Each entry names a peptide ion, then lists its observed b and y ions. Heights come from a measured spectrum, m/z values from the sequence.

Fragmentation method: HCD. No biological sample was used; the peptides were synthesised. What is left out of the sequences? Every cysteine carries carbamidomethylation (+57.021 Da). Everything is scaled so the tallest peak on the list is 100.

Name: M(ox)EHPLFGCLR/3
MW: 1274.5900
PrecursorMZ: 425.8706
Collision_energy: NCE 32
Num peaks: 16
175.12 15 y1
224.62 3 y3 2+
253.13 2 y4 2+
288.20 14 y2
312.64 1 b5 2+
326.67 4 y5 2+
414.14 13 b3
431.73 4 y7 2+
448.23 16 y3
505.26 100 y4
511.20 3 b4
624.28 9 b5
652.32 82 y5
765.41 10 y6
828.37 1 b7
862.46 11 y7

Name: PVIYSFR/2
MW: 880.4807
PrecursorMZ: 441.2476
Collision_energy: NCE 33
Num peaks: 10
175.12 9 y1
197.13 48 b2
310.21 5 b3
322.19 2 y2
343.19 1 y5 2+
409.22 10 y3
473.28 1 b4
572.28 44 y4
685.37 100 y5
784.44 35 y6

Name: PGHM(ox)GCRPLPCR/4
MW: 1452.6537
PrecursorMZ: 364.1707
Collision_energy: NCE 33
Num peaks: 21
146.57 13 b3 2+
155.08 3 b2
175.12 32 y1
216.60 15 y3 2+
220.09 3 b4 2+
271.45 9 b7 3+
292.14 28 b3
303.80 5 b8 3+
320.16 6 y7 3+
321.67 2 y5 2+
335.15 31 y2
406.67 12 b7 2+
432.20 100 y3
439.18 2 b4
452.87 2 y11 3+
479.74 17 y7 2+
508.25 69 y8 2+
511.74 3 b9 2+
545.29 4 y4
581.77 7 y9 2+
642.34 33 y5

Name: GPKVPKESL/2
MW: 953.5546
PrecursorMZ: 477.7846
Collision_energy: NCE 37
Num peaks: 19
132.10 26 y1
155.08 46 b2
219.13 30 y2
283.18 42 b3
304.20 2 b6 2+
348.18 4 y3
368.72 10 b7 2+
382.24 100 b4
400.75 1 y7 2+
412.24 7 b8 2+
449.27 3 y8 2+
476.27 20 y4
479.30 4 b5
573.32 95 y5
607.39 1 b6
672.39 23 y6
736.44 3 b7
800.49 9 y7
823.47 1 b8

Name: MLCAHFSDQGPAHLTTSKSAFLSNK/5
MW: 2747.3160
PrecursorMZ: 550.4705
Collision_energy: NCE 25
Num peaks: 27
131.08 20 y2 2+
147.11 35 y1
245.13 100 b2
304.67 16 y5 2+
307.13 17 b5 2+
348.19 28 y3
383.71 23 y7 2+
405.16 20 b3
461.27 43 y4
478.60 18 y13 3+
484.88 15 b13 3+
534.63 17 y15 3+
553.63 38 y16 3+
592.32 69 y11 2+
596.32 80 y17 3+
608.34 59 y5
634.66 38 y18 3+
648.86 57 y12 2+
663.67 64 y19 3+
679.38 35 y6
712.70 41 y20 3+
717.39 40 y13 2+
758.38 32 y21 3+
766.41 55 y7
782.06 20 y22 3+
801.44 31 y15 2+
829.95 24 y16 2+

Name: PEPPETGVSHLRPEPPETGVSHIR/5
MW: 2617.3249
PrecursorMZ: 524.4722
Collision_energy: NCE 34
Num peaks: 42
175.12 44 y1
213.13 17 y3 2+
227.10 80 b2
256.65 28 y4 2+
257.15 8 y7 3+
288.20 14 y2
306.18 10 y5 2+
324.16 29 b3
334.70 11 y6 2+
385.22 13 y7 2+
421.21 6 b4
425.26 27 y3
434.23 20 b12 3+
440.23 3 y12 3+
466.58 39 b13 3+
498.27 5 y9 2+
512.29 100 y4
529.96 4 y14 3+
541.94 13 b15 3+
546.79 26 y10 2+
550.25 5 b5
575.64 7 y15 3+
604.66 6 y16 3+
611.36 11 y5
650.84 44 b12 2+
656.69 8 y18 3+
668.38 34 y6
690.37 15 y19 3+
699.36 27 b13 2+
708.32 12 b7
733.38 6 y20 3+
737.89 5 y13 2+
763.88 9 b14 2+
765.73 9 y21 3+
769.43 40 y7
794.43 9 y14 2+
812.41 21 b15 2+
862.96 5 y15 2+
898.47 15 y8
906.48 13 y16 2+
995.53 8 y9
1092.58 7 y10

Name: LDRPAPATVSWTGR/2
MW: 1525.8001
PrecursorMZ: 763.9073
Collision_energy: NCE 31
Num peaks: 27
175.12 11 y1
229.12 3 b2
232.14 3 y2
333.19 1 y3
385.22 48 b3
461.26 1 b9 2+
487.76 5 y9 2+
504.78 1 b10 2+
519.27 1 y4
553.31 3 b5
571.80 3 y11 2+
606.30 4 y5
649.85 100 y12 2+
650.36 81 b6
705.37 3 y6
707.37 3 y13 2+
721.40 3 b7
806.42 3 y7
822.45 3 b8
877.45 3 y8
921.52 4 b9
974.51 23 y9
1008.55 6 b10
1045.54 3 y10
1142.60 52 y11
1194.63 4 b11
1352.70 3 b13

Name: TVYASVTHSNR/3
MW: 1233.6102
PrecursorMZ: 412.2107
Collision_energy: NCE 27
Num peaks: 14
175.12 8 y1
201.12 34 b2
257.13 6 y4 2+
307.65 5 y5 2+
357.19 6 y6 2+
376.19 14 y3
400.70 47 y7 2+
436.22 45 y8 2+
513.25 23 y4
517.75 100 y9 2+
614.30 44 y5
713.37 10 y6
800.40 34 y7
871.44 11 y8

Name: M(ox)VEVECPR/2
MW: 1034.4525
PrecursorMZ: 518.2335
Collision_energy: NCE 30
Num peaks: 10
175.12 3 y1
247.11 22 b2
272.17 9 y2
376.15 21 b3
432.20 17 y3
475.22 3 b4
561.24 31 y4
660.31 45 y5
789.36 100 y6
888.42 12 y7